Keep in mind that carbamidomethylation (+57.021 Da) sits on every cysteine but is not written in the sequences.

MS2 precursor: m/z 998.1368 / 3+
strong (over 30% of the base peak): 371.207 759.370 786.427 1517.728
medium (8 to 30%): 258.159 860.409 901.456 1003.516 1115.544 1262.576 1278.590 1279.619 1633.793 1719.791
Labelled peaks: 786.427: y6; 901.456: y7; 1115.544: y9; 1278.590: y10; 1517.728: y13; 759.370: y13^2; 1719.791: y15; 860.409: y15^2; 371.207: b3
Interpretation: LAWVEEEMTAISDPAAYDVDPEKAWR, 90%
Elemental formula: C134H198N32O44S | Calculated monoisotopic mass: 2991.3960 Da | Precursor error: -2.5 ppm | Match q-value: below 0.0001 | Protein: Ribonuclease D (rnd, A0A0H3CAA2) | Protein positions: 174-199 | Organism: Caulobacter vibrioides | Residues whose order the peaks leave open: L1-W3, V4-I11, S12-D13, P14-A16, D18-V19, P21-R26

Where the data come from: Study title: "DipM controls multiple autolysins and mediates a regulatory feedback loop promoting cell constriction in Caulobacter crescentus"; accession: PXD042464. The sample was sourced from Caulobacter vibrioides. The sample: strain: NA1000 derivative; material: cells; extract: anti-FLAG co-immunoprecipitation after formaldehyde crosslinking. Digest: trypsin. Instrument: Q Exactive Plus, HCD.